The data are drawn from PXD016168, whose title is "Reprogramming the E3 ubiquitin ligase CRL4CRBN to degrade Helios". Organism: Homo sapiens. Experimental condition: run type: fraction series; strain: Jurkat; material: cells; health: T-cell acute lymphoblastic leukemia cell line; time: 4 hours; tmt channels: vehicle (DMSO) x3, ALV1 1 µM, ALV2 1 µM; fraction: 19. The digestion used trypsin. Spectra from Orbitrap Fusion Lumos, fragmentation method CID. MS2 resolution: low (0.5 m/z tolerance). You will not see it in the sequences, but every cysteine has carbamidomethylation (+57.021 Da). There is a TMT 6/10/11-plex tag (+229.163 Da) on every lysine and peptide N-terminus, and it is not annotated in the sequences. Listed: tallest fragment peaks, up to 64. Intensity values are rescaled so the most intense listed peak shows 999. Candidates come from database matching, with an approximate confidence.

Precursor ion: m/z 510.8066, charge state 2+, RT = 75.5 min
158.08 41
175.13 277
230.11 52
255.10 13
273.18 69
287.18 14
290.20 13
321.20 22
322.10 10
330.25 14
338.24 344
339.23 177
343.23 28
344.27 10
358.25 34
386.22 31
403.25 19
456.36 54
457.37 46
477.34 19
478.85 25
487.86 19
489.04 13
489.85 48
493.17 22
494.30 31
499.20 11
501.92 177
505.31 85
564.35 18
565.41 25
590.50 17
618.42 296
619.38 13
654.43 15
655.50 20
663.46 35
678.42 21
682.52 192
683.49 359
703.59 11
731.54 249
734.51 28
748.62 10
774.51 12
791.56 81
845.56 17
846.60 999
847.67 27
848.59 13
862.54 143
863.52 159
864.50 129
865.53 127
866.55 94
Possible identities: {"GAFLIDR": "almost certain"}
Modified residues: only the fixed ones | Cleavages seen: 6 of 6 | Source protein: BTB/POZ domain-containing protein KCTD9 (KCTD9, Q7L273) | Position in protein: 134-140 | Species: Homo sapiens | Observed mass: 1019.599 Da | Order not shown by the fragments: none
What each peak is: 158.08 (y1-NH3), 175.13 (y1), 273.18 (y2-NH3), 290.20 (y2), 358.25 (b2), 386.22 (y3-NH3), 403.25 (y3), 501.92 (parent-H2O++), 505.31 (b3), 618.42 (b4), 619.38 (b4 iso1), 663.46 (y5), 731.54 (b5), 734.51 (y6), 846.60 (b6), 847.67 (b6 iso1)